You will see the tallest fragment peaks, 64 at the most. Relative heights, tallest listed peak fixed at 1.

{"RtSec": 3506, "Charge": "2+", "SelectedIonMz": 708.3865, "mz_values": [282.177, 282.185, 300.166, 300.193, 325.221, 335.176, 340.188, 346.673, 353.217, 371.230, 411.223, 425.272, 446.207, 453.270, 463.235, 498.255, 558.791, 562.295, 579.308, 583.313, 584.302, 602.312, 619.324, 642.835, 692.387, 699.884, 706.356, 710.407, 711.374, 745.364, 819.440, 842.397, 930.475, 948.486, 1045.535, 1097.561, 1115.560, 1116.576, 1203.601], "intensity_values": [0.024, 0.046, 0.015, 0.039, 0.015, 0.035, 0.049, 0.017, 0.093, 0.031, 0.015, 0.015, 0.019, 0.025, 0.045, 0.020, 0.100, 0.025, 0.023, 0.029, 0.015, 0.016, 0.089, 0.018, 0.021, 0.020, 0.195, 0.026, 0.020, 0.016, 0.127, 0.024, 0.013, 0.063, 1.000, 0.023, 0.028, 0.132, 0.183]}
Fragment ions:
- y2, 335.176
- y3, 463.235
- y5, 619.324
- y6, 706.356
- y7, 819.440
- y8, 948.486
- y9, 1045.535
- y10, 1116.576
- y10^2, 558.791
- y11, 1203.601
- y11^2, 602.312
- b3, 300.193
- b4, 371.230
- b7, 710.407
- y3-NH3, 446.207
- y8-H2O, 930.475
- y12-H2O^2, 642.835
- b3-H2O, 282.185
- b4-H2O, 353.217
- internal PEL, 340.188
- internal APEL, 411.223
- internal PELSGV, 583.313
First choice: IVSAPELSGVQMK[Carbamidomethyl]
How sure: 0.40
Runners-up: IVSAPELSGVQM[Carbamidomethyl]K [0.30]
Measured neutral mass: 1414.758 Da

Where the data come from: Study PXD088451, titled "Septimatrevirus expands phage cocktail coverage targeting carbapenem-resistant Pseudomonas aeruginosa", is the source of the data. The peptides result from digestion with trypsin. Acquisition was done on timsTOF HT.